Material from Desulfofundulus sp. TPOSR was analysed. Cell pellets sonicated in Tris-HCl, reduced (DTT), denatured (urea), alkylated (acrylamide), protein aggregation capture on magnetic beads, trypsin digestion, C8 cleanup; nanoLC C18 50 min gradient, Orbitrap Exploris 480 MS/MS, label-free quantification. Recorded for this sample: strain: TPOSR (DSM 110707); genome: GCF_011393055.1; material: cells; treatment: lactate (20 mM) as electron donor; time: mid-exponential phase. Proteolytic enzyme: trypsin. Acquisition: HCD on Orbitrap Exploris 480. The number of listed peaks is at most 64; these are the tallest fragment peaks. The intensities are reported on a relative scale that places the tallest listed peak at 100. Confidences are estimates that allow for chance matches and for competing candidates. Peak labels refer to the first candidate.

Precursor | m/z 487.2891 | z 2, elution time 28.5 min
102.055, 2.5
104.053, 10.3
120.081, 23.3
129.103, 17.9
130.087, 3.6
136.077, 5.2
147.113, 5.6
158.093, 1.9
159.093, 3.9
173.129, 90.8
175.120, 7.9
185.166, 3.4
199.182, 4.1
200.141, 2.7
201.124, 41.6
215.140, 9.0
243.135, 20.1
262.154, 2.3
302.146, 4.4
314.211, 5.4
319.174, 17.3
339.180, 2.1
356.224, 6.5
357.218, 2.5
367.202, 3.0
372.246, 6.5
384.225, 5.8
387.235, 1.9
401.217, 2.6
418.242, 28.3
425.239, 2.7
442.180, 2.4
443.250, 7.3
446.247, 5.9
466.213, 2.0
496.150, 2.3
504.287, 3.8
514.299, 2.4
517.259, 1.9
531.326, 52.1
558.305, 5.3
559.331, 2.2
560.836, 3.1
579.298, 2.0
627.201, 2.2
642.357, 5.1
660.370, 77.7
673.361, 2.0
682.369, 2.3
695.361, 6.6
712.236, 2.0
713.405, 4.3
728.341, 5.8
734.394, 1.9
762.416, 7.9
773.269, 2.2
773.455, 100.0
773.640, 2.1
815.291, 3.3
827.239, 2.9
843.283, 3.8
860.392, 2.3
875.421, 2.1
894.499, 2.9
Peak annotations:
* 175.120 = y(1) +R
* 262.154 = y(2) +S
* 319.174 = y(3) +G
* 418.242 = y(4) +V
* 531.326 = y(5) +L
* 660.370 = y(6) +E
* 773.455 = y(7) +I
* 387.235 = y(7)++
* 201.124 = b(2) +SI
* 314.211 = b(3) +I
* 443.250 = b(4) +E
* 158.093 = y(1)-NH3
* 302.146 = y(3)-NH3
* 401.217 = y(4)-NH3
* 514.299 = y(5)-NH3
* 642.357 = y(6)-H2O
* 425.239 = b(4)-H2O
* 173.129 = a(2)
* 215.140 = int(IE-CO)
* 243.135 = int(IE)
* 357.218 = int(LVGS)
* 102.055 = immonium E
Best candidate: SIIELVGSR (99%)
Monoisotopic mass: 972.5604 Da
Mass error: +3.3 ppm
Intensity explained: 72%
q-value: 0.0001
Observed mass: 972.564 Da